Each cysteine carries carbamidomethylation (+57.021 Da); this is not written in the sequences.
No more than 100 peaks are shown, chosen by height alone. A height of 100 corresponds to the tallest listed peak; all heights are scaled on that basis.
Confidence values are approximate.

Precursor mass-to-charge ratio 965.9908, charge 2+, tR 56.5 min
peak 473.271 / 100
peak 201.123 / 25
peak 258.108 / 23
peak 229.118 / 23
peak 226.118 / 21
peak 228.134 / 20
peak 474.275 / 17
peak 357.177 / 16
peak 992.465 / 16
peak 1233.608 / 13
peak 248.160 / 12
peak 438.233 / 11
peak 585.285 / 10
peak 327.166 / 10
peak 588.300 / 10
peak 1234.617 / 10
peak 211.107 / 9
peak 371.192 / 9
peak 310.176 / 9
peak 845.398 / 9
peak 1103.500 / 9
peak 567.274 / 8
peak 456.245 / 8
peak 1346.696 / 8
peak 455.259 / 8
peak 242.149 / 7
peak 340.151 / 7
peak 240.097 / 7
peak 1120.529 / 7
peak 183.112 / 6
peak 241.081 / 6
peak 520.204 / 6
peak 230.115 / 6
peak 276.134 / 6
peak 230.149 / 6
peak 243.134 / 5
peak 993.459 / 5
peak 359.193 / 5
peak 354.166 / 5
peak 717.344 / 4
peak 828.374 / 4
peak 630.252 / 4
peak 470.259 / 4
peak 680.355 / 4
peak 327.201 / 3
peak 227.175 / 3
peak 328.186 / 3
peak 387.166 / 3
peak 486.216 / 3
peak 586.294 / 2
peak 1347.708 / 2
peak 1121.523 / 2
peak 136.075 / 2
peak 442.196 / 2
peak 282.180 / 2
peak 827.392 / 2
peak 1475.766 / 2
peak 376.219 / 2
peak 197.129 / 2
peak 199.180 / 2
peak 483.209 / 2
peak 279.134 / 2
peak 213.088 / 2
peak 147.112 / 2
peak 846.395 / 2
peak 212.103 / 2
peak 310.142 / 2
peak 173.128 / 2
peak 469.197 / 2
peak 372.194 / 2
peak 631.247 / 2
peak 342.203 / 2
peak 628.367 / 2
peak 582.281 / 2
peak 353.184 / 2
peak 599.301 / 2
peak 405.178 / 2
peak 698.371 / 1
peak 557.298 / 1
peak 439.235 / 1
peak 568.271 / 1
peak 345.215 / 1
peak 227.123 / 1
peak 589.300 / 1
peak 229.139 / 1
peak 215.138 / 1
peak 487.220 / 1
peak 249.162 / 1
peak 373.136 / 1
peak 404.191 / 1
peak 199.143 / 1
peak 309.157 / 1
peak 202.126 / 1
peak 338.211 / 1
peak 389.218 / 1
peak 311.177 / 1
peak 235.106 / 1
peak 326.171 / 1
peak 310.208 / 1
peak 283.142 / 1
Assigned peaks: y4 at 473.271, a2 at 201.123, int. QE at 258.108, b2 at 229.118, int. PQ at 226.118, int. VQ at 228.134, y4 M+1 at 474.275, int. VQE at 357.177, y8 at 992.465, y10 at 1233.608, y2 at 248.160, b4-H2O at 438.233, b5 at 585.285, int. PQT at 327.166, y5 at 588.300, y10 M+1 at 1234.617, b2-H2O at 211.107, int. QEI at 371.192, b3-H2O at 310.176, y7 at 845.398, y9-NH3 at 1103.500, b5-H2O at 567.274, b4 at 456.245, y11 at 1346.696, y4-H2O at 455.259, int. LQ at 242.149, int. QE-H2O at 240.097, y9 at 1120.529, int. FQED at 520.204, int. QT at 230.115, int. QF at 276.134, y2-H2O at 230.149, int. EI at 243.134, y3-NH3 at 359.193, y6 at 717.344, y7-NH3 at 828.374, int. VQEI at 470.259, b6-H2O at 680.355, int. VVQ at 327.201, int. IL at 227.175, b3 at 328.186, int. FQE-H2O at 387.166, y11 M+1 at 1347.708, y9 M+1 at 1121.523, int. DPQT at 442.196, y7-H2O at 827.392, y3 at 376.219, int. IL-CO at 199.180, int. DP at 213.088, y1 at 147.112, y7 M+1 at 846.395, int. QT-H2O at 212.103, int. QEI M+1 at 372.194, int. QEI-H2O at 353.184, int. FQE at 405.178, b6 at 698.371, b4-H2O M+1 at 439.235, int. PQ M+1 at 227.123, y5 M+1 at 589.300, int. VQ M+1 at 229.139, int. EI-CO at 215.138, y2 M+1 at 249.162, int. QED at 373.136, int. QFQ at 404.191, int. VV at 199.143, int. PQT-H2O at 309.157, a2 M+1 at 202.126, int. LQF at 389.218, b3-H2O M+1 at 311.177
Ranked matches:
#1 EVVQEILQFQEDPQTK (99%)
Mods: none | Formula: C85H135N21O30 | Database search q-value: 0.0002 | Source protein: Periplakin (PPL, O60437) | Position in protein: 1290-1305 | Protein's organism: Homo sapiens

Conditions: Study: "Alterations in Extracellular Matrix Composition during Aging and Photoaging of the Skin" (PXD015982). Source species: Homo sapiens. Conditions of this sample: material: skin, forearm (sun-exposed). Protease for the digest: trypsin. MS instrument: LTQ Orbitrap Velos.